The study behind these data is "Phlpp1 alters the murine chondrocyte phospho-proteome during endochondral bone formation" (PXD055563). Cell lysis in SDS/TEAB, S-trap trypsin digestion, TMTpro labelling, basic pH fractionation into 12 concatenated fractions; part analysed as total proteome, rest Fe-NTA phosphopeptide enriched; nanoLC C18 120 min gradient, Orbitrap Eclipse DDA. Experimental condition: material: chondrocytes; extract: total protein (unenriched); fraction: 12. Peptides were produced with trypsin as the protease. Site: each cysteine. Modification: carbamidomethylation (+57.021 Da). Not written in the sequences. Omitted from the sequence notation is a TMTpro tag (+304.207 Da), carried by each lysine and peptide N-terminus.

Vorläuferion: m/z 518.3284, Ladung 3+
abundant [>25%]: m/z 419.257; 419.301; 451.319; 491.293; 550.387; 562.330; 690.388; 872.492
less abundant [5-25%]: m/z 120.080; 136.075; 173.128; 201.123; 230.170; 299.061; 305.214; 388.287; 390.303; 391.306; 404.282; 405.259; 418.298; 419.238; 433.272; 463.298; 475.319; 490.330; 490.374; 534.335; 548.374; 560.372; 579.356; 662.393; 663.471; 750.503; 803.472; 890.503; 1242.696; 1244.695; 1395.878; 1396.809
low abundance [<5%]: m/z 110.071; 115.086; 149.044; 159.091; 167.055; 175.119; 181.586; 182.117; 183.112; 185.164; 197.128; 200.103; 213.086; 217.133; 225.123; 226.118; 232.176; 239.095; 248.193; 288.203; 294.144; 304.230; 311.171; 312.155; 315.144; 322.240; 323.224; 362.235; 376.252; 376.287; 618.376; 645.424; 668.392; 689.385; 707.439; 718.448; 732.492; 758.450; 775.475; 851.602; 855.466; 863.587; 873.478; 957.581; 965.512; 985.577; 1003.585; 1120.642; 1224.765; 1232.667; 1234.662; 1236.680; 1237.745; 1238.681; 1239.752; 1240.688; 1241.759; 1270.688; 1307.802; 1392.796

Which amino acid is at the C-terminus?
Lysine [K].

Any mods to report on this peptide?
No, there is none to report.

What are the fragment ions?
159.091 imm(W), 173.128 internal-IS-28, 183.112 internal-IS-18, 200.103 internal-AQ, 201.123 internal-IS, 305.214 whole tag, 451.319 y1, 463.298 a1, 491.293 b1, 534.335 a2, 550.387 y2, 562.330 b2, 662.393 a3, 663.471 y3, 690.388 b3, 732.492 y4-18, 750.503 y4, 775.475 a4, 803.472 b4, 863.587 y5, 872.492 b5-18, 873.478 b5-17, 890.503 b5, 985.577 b6-18, 1003.585 b6

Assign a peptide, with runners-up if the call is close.
WAQISLVK
Posterior probability: 99%

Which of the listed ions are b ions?
b1, b2, b3, b4, b5 and b6.

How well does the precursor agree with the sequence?
Theory gives m/z 518.3284; the error is then 0.0 ppm.